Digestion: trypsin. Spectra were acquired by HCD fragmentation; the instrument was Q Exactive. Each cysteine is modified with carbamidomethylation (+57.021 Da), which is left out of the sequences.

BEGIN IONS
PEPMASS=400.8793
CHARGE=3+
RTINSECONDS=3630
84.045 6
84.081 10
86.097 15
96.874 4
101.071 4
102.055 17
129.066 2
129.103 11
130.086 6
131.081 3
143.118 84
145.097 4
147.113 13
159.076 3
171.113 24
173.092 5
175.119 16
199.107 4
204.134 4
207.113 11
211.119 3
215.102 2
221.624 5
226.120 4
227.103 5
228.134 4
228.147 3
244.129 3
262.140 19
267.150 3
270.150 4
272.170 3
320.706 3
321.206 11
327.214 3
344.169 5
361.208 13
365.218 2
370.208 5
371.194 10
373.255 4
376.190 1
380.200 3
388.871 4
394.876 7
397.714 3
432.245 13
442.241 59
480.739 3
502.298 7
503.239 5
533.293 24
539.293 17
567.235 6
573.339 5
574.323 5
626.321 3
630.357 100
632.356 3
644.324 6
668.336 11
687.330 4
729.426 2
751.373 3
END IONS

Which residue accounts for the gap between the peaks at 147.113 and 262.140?
Gap: 115.027 | Match: aspartate (D) | Residue mass: 115.027

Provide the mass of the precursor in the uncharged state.
Computed: 1199.616 Da. Method: (m/z − 1.00728) × 3.

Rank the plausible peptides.
1) ARVDPETAVDK, probability 99%

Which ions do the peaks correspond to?
147.113 = y1 | 262.140 = y2 | 361.208 = y3 | 432.245 = y4 | 533.293 = y5 | 267.150 = y5²⁺ | 380.200 = y7²⁺ | 228.147 = b2 | 327.214 = b3 | 442.241 = b4 | 221.624 = b4²⁺ | 539.293 = b5 | 270.150 = b5²⁺ | 668.336 = b6 | 129.103 = y1-H2O | 130.086 = y1-NH3 | 244.129 = y2-H2O | 644.324 = y6-H2O | 371.194 = y7-H2O²⁺ | 211.119 = b2-NH3 | 751.373 = b7-H2O | 376.190 = b7-H2O²⁺ | 394.876 = precursor-H2O³⁺ | 84.045 = E-H2O immonium | 84.081 = K-NH3 immonium | 102.055 = E immonium

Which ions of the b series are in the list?
b2, b3, b4, b5 and b6.

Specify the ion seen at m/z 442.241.
That's b4 at m/z 442.241, in other words the first 4 residues (ARVD), charge 1+.

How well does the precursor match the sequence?
The theoretical value, m/z 400.8788, yields a relative error of +1.2 ppm.